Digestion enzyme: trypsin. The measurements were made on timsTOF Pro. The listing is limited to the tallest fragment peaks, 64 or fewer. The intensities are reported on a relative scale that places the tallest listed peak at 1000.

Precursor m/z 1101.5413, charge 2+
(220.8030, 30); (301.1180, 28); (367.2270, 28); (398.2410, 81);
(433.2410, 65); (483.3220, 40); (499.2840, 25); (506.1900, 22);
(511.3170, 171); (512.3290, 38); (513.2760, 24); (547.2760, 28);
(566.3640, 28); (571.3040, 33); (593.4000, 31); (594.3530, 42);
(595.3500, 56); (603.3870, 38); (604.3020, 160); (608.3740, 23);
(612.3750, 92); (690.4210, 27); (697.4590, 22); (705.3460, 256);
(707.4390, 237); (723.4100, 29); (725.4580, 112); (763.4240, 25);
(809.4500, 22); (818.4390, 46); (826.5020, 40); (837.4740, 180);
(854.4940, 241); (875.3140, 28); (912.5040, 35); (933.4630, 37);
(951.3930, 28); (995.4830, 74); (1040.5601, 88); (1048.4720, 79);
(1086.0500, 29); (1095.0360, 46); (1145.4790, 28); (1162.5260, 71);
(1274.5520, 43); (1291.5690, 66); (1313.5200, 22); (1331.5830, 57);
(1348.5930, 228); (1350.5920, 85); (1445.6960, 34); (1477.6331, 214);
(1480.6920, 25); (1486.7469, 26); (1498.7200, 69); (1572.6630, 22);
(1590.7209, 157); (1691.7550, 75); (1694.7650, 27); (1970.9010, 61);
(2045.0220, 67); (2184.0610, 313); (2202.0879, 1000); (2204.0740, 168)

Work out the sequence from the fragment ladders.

Neutral mass 2201.068 Da (precursor m/z 1101.5413, 2+).

y series, read from the C-terminus, starting from water plus a proton (19.018):
y ion 433.2410: +414.2232 = a stretch that the mass alone does not identify
y ion 547.2760: +114.0350 = N
y ion 604.3020: +57.0260 = G
y ion 705.3460: +101.0440 = T
y ion 818.4390: +113.0930 = L/I
y ion 933.4630: +115.0240 = D
y ion 1048.4720: +115.0090 = D
y ion 1162.5260: +114.0540 = N
y ion 1291.5690: +129.0430 = E
y ion 1348.5930: +57.0240 = G
y ion 1477.6331: +129.0401 = E
y ion 1590.7209: +113.0878 = L/I
y ion 1691.7550: +101.0341 = T
Subtracting the last y ion from MH+: 510.32 = a stretch that the mass alone does not identify

Take a proton (1.007) as the start and read the b series from the N-terminus:
b ion 398.2410: +397.2337 = a stretch that the mass alone does not identify
b ion 511.3170: +113.0760 = L/I
b ion 612.3750: +101.0580 = T
b ion 725.4580: +113.0830 = L/I
b ion 854.4940: +129.0360 = E
b ion 1040.5601: +186.0661 = maybe W, or A + D, or E + G; order not shown

These steps get as far as [397.2337 Da]LTLEGENDDLTGN[414.2232 Da], leaving the gaps open. Read L as L or I.

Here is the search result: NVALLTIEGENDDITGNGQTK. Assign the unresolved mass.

- NVAL: calculated 397.233, observed 397.2337
- GQTK: calculated 414.223, observed 414.2232
Whole peptide: calculated 2201.081 Da, measured 2201.068.

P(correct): 99%
Ion assignments: 433.2410: y4, 547.2760: y5, 604.3020: y6, 705.3460: y7, 818.4390: y8, 933.4630: y9, 1048.4720: y10, 1162.5260: y11, 1291.5690: y12, 1348.5930: y13, 1477.6331: y14, 1590.7209: y15, 1691.7550: y16, 398.2410: b4, 511.3170: b5, 612.3750: b6, 725.4580: b7, 854.4940: b8, 1040.5601: b10, 1274.5520: y12-17, 1331.5830: y13-17, 594.3530: b6-18, 595.3500: b6-17, 707.4390: b7-18, 837.4740: b8-17, 1480.6920: b14-17, 697.4590: a7, 826.5020: a8, 2202.0879: p